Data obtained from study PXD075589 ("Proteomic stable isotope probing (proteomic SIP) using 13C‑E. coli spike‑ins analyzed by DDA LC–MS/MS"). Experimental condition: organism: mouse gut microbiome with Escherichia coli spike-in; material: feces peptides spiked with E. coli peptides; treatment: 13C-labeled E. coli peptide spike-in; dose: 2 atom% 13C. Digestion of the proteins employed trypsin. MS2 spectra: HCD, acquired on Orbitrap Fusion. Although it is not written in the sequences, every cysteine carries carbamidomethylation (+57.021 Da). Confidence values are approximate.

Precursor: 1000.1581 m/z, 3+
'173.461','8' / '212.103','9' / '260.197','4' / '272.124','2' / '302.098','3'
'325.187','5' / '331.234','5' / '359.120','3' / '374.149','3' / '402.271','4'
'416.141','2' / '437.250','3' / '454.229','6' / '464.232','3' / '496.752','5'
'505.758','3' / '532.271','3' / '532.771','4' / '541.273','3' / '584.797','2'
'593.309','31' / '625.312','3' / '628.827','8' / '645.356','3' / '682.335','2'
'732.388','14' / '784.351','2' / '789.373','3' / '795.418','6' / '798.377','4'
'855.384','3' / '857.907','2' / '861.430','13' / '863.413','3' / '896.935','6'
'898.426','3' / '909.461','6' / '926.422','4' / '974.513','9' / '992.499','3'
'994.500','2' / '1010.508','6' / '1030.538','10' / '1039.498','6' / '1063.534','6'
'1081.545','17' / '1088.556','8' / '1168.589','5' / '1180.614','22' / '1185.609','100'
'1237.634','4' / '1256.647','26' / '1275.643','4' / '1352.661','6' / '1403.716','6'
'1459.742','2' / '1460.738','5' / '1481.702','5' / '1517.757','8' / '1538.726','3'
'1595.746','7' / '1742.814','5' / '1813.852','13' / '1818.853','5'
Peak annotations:
- 212.10: PN internal
- 260.20: y2
- 272.12: VGD internal
- 302.10: GDE internal
- 325.19: PNL internal
- 331.23: y3
- 359.12: GDEG internal
- 402.27: y4
- 437.25: b4
- 454.23: PNLE internal
- 496.75: b10-H2O^2+
- 505.76: b10^2+
- 532.27: b11-H2O^2+
- 532.77: b11-H2O^2+ M+1
- 541.27: b11^2+
- 584.80: y11-NH3^2+
- 593.31: y11^2+
- 625.31: b6
- 628.83: y12^2+
- 645.36: y6
- 682.34: b7
- 732.39: y7
- 789.37: b17-H2O^2+
- 795.42: b8
- 798.38: b17^2+
- 861.43: y8
- 898.43: b19-H2O^2+
- 909.46: b9
- 974.51: y9
- 992.50: b10-H2O
- 1010.51: b10
- 1063.53: b11-H2O
- 1081.55: b11
- 1088.56: y10
- 1168.59: y11-NH3
- 1180.61: b12
- 1185.61: y11
- 1237.63: b13
- 1256.65: y12
- 1352.66: b14
- 1403.72: y13
- 1460.74: y14
- 1481.70: b15
- 1517.76: y15
- 1538.73: b16
- 1595.75: b17
- 1742.81: b18
- 1813.85: b19
- 1818.85: y18
Suggested sequence: SVLHGMGLNTAVGDEGGFAPNLESNEAAIK (near certain, 99%)
Elemental formula: C128H204N36O45S | Precursor error: +0.8 ppm | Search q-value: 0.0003